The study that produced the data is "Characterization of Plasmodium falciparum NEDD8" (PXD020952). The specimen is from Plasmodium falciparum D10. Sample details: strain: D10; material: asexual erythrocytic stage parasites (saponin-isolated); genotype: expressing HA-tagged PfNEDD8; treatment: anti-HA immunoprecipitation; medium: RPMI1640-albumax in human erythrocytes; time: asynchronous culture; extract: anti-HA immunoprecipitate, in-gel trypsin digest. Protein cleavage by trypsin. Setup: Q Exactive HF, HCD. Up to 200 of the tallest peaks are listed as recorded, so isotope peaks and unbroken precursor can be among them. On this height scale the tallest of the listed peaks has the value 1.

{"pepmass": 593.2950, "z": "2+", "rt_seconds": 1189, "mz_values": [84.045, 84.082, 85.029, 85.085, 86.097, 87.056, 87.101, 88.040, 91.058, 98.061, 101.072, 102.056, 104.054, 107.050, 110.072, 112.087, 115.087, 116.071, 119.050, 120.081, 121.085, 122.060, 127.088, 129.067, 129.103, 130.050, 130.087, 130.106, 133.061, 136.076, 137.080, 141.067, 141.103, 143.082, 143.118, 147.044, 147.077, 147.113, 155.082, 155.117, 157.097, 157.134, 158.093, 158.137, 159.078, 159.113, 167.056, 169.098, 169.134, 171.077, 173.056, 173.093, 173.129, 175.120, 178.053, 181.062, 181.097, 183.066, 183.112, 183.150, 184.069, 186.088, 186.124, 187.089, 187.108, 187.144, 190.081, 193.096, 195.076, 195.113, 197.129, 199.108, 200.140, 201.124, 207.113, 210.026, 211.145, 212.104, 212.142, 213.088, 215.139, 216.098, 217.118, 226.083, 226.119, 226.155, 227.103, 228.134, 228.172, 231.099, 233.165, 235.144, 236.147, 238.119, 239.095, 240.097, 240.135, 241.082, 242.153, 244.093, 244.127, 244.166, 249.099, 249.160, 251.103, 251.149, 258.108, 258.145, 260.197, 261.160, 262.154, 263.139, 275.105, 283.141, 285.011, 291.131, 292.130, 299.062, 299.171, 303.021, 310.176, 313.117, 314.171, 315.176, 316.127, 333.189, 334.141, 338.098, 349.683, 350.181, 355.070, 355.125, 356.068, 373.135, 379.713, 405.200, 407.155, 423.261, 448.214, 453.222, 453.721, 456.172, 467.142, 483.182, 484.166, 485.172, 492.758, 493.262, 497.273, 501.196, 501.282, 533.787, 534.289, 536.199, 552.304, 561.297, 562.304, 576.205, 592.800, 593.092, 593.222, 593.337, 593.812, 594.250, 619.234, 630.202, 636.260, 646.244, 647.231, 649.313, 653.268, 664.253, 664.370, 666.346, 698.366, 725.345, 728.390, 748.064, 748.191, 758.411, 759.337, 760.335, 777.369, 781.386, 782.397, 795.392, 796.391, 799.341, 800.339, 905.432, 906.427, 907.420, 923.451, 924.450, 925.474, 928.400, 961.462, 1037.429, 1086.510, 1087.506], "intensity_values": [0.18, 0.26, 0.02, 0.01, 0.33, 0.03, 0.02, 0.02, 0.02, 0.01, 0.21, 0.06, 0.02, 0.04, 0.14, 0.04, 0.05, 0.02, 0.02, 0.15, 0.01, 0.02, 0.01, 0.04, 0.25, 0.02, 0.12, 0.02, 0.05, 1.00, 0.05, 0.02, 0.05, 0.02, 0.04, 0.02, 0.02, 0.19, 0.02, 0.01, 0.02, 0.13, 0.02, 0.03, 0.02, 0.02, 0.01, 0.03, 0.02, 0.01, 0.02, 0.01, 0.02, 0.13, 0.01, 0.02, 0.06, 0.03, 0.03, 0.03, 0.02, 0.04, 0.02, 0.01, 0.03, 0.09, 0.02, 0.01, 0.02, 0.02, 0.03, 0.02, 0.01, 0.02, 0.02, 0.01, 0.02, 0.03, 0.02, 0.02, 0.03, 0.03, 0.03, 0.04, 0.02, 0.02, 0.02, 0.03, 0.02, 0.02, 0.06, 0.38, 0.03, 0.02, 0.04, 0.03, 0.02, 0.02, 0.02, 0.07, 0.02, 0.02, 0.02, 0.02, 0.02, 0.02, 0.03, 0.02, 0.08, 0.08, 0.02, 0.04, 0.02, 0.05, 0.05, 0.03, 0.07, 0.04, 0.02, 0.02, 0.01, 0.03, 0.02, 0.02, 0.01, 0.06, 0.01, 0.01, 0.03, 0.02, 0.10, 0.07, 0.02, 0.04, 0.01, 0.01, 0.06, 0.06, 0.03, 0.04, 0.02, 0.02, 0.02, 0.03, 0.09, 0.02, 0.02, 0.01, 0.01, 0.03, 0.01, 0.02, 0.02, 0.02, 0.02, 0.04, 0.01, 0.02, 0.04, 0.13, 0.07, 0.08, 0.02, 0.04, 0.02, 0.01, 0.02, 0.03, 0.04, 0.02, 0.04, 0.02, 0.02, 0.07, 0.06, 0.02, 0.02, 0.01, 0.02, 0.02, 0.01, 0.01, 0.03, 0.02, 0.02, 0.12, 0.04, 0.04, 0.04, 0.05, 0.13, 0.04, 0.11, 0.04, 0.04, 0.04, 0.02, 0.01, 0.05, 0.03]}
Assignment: VYQENEYIK
Conf.: secure
Close rivals: none in contention
Elemental formula: C54H80N12O18 | Intensity explained: 47% | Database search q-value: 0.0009 | From protein: DNA damage-inducible protein 1, putative (PF3D7_1409300, Q8IM03) | Order not shown by the fragments: none
Ion assignments: 84.045 -> immonium E-H2O | 84.082 -> immonium K-NH3 | 85.085 -> immonium K-NH3 13C | 86.097 -> immonium L/I | 87.056 -> immonium N | 87.101 -> immonium L/I 13C | 101.072 -> immonium Q | 102.056 -> immonium E | 129.103 -> y1-H2O | 130.087 -> y1-NH3 | 130.106 -> y1-H2O 13C | 136.076 -> immonium Y | 137.080 -> immonium Y 13C | 147.113 -> y1 | 235.144 -> a2 | 236.147 -> a2 13C | 260.197 -> y2 | 263.139 -> b2 | 355.125 -> internal-ENE-H2O | 373.135 -> internal-ENE | 407.155 -> internal-NEY | 423.261 -> y3 | 453.222 -> y7-H2O^2+ | 453.721 -> y7-H2O^2+ 13C | 501.196 -> internal-QENE | 534.289 -> y4-H2O | 536.199 -> internal-ENEY | 552.304 -> y4 | 649.313 -> y5-NH3 | 666.346 -> y5 | 795.392 -> y6 | 796.391 -> y6 13C | 905.432 -> y7-H2O | 906.427 -> y7-NH3 | 923.451 -> y7 | 924.450 -> y7 13C | 1086.510 -> y8 | 1087.506 -> y8 13C